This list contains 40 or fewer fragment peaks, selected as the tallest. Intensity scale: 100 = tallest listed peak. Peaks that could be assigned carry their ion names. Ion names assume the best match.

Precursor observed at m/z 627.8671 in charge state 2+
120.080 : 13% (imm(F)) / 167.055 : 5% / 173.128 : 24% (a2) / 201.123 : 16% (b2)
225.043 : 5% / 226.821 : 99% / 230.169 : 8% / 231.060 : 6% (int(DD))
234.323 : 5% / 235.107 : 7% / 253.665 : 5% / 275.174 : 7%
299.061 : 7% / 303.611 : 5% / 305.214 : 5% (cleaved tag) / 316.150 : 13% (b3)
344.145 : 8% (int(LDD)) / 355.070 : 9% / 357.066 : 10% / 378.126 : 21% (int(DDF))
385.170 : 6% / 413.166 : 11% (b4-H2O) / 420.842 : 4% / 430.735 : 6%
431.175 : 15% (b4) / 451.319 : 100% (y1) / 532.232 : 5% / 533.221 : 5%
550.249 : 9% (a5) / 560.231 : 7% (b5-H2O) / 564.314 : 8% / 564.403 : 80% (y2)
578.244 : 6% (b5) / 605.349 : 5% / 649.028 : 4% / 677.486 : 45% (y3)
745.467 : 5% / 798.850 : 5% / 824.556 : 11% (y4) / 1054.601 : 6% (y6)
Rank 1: SLDDFLIK[TMTpro]
Certainty: 0.99
Modifications: a TMTpro tag on K8
Backbone bonds with an ion: 6 of 7
Precursor neutral mass: 1253.720 Da
Residues the ladder does not order: S1-L2

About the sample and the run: The protein sample was treated with trypsin for digestion. Mass spectrometer: Orbitrap Fusion Lumos.